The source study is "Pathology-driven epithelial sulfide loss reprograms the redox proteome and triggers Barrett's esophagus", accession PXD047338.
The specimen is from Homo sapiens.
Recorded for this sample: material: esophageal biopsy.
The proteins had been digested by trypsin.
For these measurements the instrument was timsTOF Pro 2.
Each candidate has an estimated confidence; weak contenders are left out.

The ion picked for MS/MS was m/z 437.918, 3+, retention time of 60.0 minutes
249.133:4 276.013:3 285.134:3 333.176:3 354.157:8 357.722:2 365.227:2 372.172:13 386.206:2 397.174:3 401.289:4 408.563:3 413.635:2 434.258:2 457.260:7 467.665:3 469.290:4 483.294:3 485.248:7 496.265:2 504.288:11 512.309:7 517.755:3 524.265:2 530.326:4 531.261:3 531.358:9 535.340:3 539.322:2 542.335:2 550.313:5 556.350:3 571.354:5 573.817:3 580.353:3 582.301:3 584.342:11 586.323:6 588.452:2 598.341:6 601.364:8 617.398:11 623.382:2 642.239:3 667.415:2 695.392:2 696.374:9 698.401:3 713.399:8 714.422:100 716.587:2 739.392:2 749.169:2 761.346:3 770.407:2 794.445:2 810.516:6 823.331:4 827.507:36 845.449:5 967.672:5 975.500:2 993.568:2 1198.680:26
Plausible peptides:
* ISFHLPINSRK - 80%
* other - 20%
Annotation:
m/z 714.422: y6+
m/z 827.507: y7+
m/z 1198.680: y10+
m/z 504.288: y4+
m/z 485.248: b4+
m/z 457.260: a4+
m/z 598.341: b5+
m/z 285.134: internal FH
m/z 695.392: b6+
m/z 357.722: y6++
m/z 496.265: b9-H2O++